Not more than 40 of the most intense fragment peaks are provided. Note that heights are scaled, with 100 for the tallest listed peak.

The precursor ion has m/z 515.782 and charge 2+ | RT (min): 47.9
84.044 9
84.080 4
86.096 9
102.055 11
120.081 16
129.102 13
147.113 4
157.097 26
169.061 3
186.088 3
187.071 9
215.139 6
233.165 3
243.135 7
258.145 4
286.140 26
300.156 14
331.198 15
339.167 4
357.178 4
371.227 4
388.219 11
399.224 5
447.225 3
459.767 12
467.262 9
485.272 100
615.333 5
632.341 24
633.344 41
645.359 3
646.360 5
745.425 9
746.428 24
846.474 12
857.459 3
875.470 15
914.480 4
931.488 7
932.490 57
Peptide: VGELFPGPSK
Confidence in the match: 0.99
Chemical formula: C48H75N11O14; Monoisotopic mass: 1029.5495 Da; Intensity explained: 65%; Bond coverage: 8 of 9; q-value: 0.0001; Organism: Pisum sativum; Measured neutral mass: 1029.549 Da
Ion assignments: 84.044 [E-H2O immonium] | 84.080 [K-NH3 immonium] | 86.096 [L/I immonium] | 102.055 [E immonium] | 120.081 [F immonium] | 129.102 [a2] | 147.113 [y1] | 157.097 [b2] | 169.061 [internal GE-H2O] | 187.071 [internal GE] | 215.139 [internal EL-CO] | 243.135 [internal EL] | 258.145 [a3] | 286.140 [b3] | 300.156 [internal GEL] | 331.198 [y3] | 339.167 [internal PGPS] | 371.227 [a4] | 388.219 [y4] | 399.224 [b4] | 447.225 [internal GELF] | 467.262 [y5-H2O] | 485.272 [y5] | 632.341 [y6] | 745.425 [y7] | 931.488 [y9]

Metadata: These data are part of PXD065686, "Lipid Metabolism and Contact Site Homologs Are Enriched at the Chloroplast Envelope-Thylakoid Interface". The sample is from Lathyrus oleraceus. Sample conditions: material: chloroplast membrane fraction; extract: sucrose gradient membrane fraction, in-gel tryptic digest. Digestion protease: trypsin. MS/MS acquired on Orbitrap Eclipse.